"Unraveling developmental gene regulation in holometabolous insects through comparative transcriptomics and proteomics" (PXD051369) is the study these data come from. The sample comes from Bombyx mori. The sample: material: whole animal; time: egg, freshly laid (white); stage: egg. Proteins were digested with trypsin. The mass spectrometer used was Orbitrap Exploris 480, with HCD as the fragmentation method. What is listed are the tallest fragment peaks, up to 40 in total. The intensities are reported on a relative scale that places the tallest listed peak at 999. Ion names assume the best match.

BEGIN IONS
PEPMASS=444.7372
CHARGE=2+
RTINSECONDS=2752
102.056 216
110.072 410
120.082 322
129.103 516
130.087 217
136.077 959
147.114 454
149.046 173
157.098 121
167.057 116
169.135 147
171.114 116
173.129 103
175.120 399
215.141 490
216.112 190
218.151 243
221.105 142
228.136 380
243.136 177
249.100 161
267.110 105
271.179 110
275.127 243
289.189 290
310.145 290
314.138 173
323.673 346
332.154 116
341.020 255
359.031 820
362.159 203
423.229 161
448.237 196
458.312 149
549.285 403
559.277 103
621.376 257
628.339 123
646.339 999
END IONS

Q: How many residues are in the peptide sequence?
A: 7 residues long.

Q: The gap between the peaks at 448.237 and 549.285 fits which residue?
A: For a gap of 101.048, the match is threonine (T), with residue mass 101.048.

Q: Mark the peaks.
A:
ion	m/z
y5	646.34
a2	215.14
y4	549.29
y1	175.12
y5++	323.67
Imm-E	102.06
y3	448.24
b2	243.14
b4-H2O	423.23

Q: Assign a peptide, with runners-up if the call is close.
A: IEPTLC[+57.0215]R [95%]